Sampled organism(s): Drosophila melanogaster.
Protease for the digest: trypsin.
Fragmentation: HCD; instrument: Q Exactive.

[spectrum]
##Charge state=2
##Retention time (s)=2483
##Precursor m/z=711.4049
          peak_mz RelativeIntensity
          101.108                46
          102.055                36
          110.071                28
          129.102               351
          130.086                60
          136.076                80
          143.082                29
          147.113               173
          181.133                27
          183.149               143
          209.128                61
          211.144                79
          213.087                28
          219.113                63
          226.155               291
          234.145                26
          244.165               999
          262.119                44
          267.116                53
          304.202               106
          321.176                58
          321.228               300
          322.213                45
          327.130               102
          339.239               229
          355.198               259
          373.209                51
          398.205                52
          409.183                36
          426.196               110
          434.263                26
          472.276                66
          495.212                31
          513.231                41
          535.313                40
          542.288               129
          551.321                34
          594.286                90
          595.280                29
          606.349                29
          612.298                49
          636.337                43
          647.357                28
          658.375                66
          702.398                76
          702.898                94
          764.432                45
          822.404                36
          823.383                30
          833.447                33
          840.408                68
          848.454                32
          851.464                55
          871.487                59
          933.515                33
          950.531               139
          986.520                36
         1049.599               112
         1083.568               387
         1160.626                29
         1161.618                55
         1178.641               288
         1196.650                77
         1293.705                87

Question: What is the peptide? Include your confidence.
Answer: KPLPDNVSVVEPK
ID confidence: 99%

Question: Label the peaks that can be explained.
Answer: 147.113 y_1, 244.165 y_2, 373.209 y_3, 472.276 y_4, 658.375 y_6, 871.487 y_8, 986.520 y_9, 1083.568 y_10, 542.288 y_10++, 1196.650 y_11, 1293.705 y_12, 647.357 y_12++, 226.155 b_2, 339.239 b_3, 551.321 b_5, 764.432 b_7, 851.464 b_8, 950.531 b_9, 1049.599 b_10, 1178.641 b_11, 129.102 y_1-H2O, 130.086 y_1-NH3, 355.198 y_3-H2O, 321.176 y_6-NH3++, 209.128 b_2-NH3, 321.228 b_3-H2O, 322.213 b_3-NH3, 833.447 b_8-H2O, 1160.626 b_11-H2O, 1161.618 b_11-NH3, 101.108 a_1, 702.398 precursor-H2O++, 183.149 PL-CO internal, 211.144 PL internal, 213.087 PD internal, 327.130 PDN internal, 426.196 PDNV internal, 513.231 PDNVS internal, 612.298 PDNVSV internal, 636.337 PLPDNV internal, 102.055 imm E, 702.898 precursor-H2O++ iso1

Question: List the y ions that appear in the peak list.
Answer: y1, y2, y3, y4, y6, y8, y9, y10, y11 and y12.

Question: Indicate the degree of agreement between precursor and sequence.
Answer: The error is +1.9 ppm relative to the theoretical m/z of 711.4036.